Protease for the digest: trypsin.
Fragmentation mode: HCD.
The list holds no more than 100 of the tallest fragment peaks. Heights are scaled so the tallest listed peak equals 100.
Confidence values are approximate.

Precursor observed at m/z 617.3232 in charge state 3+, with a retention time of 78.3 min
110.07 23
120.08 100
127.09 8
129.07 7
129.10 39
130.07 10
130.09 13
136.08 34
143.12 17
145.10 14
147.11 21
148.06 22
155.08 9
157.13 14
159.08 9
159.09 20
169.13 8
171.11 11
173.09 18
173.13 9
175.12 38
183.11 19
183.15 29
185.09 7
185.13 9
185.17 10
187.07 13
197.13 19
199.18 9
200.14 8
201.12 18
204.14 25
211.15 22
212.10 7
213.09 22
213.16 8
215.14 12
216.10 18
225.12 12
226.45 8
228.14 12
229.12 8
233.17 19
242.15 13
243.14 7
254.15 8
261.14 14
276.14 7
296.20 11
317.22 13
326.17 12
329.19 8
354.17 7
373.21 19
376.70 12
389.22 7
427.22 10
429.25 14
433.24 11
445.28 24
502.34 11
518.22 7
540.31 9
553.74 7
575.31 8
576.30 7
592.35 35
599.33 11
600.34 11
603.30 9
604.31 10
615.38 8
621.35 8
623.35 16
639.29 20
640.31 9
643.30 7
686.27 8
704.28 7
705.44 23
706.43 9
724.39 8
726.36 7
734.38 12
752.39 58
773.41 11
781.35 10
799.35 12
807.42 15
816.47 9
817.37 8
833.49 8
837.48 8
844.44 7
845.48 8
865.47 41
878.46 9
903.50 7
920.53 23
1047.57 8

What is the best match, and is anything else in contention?
1) ATTEDGELISQLFGAIGK (high, 99%)

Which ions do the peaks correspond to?
- 147.11: y1+
- 204.14: y2+
- 317.22: y3+
- 445.28: y5+
- 592.35: y6+
- 705.44: y7+
- 833.49: y8+
- 920.53: y9+
- 724.39: y14++
- 173.09: b2+
- 518.22: b5+
- 704.28: b7+
- 817.37: b8+
- 129.10: y1-H2O+
- 130.09: y1-NH3+
- 816.47: y8-NH3+
- 903.50: y9-NH3+
- 155.08: b2-H2O+
- 686.27: b7-H2O+
- 799.35: b8-H2O+
- 145.10: a2+
- 242.15: int GAI
- 276.14: int FGA
- 329.19: int ISQ
- 389.22: int QLF
- 120.08: imm(F)

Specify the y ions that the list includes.
y1, y2, y3, y5, y6, y7, y8, y9 and y14.

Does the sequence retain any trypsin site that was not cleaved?
It has none.

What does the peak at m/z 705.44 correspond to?
m/z 705.44 is y7+: the last 7 residues (LFGAIGK), charge 1+.